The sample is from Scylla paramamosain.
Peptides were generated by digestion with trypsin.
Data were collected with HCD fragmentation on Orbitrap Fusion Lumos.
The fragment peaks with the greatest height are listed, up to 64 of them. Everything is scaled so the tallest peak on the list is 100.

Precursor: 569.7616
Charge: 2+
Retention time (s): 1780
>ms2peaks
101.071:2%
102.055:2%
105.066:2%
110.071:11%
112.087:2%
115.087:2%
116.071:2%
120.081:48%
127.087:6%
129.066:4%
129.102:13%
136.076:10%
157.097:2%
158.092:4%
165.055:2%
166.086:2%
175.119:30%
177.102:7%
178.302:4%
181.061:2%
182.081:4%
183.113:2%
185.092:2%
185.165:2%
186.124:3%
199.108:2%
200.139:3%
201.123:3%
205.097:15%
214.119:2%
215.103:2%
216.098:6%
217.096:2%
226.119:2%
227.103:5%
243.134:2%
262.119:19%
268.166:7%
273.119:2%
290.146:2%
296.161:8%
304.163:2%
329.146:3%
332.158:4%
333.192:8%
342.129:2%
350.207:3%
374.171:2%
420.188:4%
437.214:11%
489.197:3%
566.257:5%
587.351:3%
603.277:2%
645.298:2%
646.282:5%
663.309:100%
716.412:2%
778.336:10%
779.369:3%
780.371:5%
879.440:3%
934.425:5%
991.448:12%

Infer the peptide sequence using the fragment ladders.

The precursor's neutral mass is 1137.509 Da, given m/z 569.7616 and charge 2+.

y series from the C-terminal end, starting value H2O + H+ (19.018):
y1 175.119: +156.101 = R
y2 290.146: +115.027 = D
y3 437.214: +147.068 = F
y4 566.257: +129.043 = E
y5 663.309: +97.052 = P
y6 778.336: +115.027 = D
y? 934.425: +156.089 = possibly R, or G + V (order not shown)
y? 991.448: +57.023 = G
From the last y ion to the whole peptide (MH+): 147.07 = F

b-ion ladder, read starting at the N-terminus, from a single proton (1.007):
b2 205.097: +204.090 = possibly F + G (order not shown)
b3 262.119: +57.022 = G

Given the precursor mass, the b ion at 262.119 and the y ion at 778.336 break bonds that are 99.07 apart: V

Assigned peptide FGGVDPEFDR, theoretical mass 1137.509 Da.

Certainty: 0.99
Peak identities:
175.119  y1
290.146  y2
437.214  y3
566.257  y4
663.309  y5
332.158  y5^2
778.336  y6
934.425  y8
991.448  y9
205.097  b2
262.119  b3
158.092  y1-17
273.119  y2-17
420.188  y3-17
645.298  y5-18
646.282  y5-17
177.102  a2
129.102  int GV-28
157.097  int GV
199.108  int PE-28
214.119  int GGV
215.103  int VD
227.103  int PE
329.146  int GGVD
342.129  int DPE
374.171  int PEF
489.197  int DPEF
102.055  E immonium
112.087  R-17 immonium
120.081  F immonium